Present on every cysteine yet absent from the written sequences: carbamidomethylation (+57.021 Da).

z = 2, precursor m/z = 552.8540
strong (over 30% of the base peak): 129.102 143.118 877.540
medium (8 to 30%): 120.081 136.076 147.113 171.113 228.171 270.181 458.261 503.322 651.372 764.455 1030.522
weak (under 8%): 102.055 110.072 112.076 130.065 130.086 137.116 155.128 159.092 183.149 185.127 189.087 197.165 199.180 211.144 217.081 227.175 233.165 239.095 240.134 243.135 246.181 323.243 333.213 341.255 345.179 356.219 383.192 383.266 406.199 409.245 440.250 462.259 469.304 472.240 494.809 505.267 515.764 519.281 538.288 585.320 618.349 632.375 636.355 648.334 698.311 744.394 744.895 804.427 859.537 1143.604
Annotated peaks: 147.113: y1 +K, 246.181: y2 +V, 409.245: y3 +Y, 538.288: y4 +E, 651.372: y5 +L, 764.455: y6 +I, 877.540: y7 +L, 503.322: y8^2 +K, 228.171: b2 +VK, 341.255: b3 +L, 859.537: b7, 129.102: y1-H2O, 130.086: y1-NH3, 494.809: y8-NH3^2, 211.144: b2-NH3, 323.243: b3-H2O, 356.219: internal-ILE, 406.199: internal-LEY, 469.304: internal-LILE, 505.267: internal-LEYV, 519.281: internal-ILEY, 102.055: immonium E, 136.076: immonium Y
Proposed peptides:
1. VKLILEYVK (confident, 99%)
Mods: none | Elemental formula: C54H93N11O13 | Explained intensity: 54% | Source protein: COP9 signalosome complex subunit 6 (COPS6, Q7L5N1) | Protein positions: 235-243 | Protein's organism: Homo sapiens | Precursor neutral mass: 1103.693 Da | Order not fixed by the main ion series: none

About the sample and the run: Sample source (organism): Homo sapiens. The sample: strain: Jurkat; extract: K-GG peptide immunoprecipitation; method: SILAC triple labelling (light/medium/heavy), basic reversed-phase fractionation; fraction: basic reversed-phase fraction 1. The proteins had been digested by trypsin. Fragmentation was done with HCD.